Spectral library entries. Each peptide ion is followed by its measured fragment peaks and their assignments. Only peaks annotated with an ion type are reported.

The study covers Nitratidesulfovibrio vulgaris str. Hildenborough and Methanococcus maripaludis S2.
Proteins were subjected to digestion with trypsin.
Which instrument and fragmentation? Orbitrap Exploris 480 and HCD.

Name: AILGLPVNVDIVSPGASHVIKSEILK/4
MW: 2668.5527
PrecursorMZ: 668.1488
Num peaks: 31
129.102 26 y(1)-18
147.113 8 y(1)
157.134 50 a(2)
169.134 17 int(PV-28)
185.129 31 b(2)
185.164 11 int(IV-28)
197.128 12 int(PV)
201.124 11 int(DI-28)
213.161 7 int(IV)
229.119 13 int(DI)
311.173 17 int(PVN)
355.235 30 b(4)
440.323 15 a(5)
460.275 23 y(13)^3
468.319 21 b(5)
525.267 38 int(PVNVD)
638.355 10 int(PVNVDI)
641.385 14 y(12)^2
689.908 100 y(13)^2
717.452 8 y(6)
733.425 86 y(14)^2
734.761 31 y(21)^3
778.479 7 b(8)
782.958 48 y(15)^2
830.532 11 y(7)
839.504 19 y(16)^2
897.016 37 y(17)^2
946.550 12 y(18)^2
992.576 17 b(10)
1003.562 17 y(19)^2
1378.816 8 y(13)
Estimated confidence: 0.99

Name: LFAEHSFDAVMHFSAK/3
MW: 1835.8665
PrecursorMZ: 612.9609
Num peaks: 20
110.072 41 imm. H
120.081 100 imm. F
129.103 18 y(1)-18
147.114 10 y(1)
201.126 19 y(2)-17
233.166 96 a(2)
261.160 41 b(2)
305.184 11 y(3)
452.254 12 y(4)
589.310 25 y(5)
679.826 11 y(12)-18^2
688.827 34 y(12)^2
720.360 27 y(6)
744.845 9 y(13)-17^2
788.866 24 y(14)^2
862.402 24 y(15)^2
947.430 10 b(8)
1005.487 10 y(9)
1018.478 14 b(9)
1239.600 15 y(11)
Estimated confidence: 0.90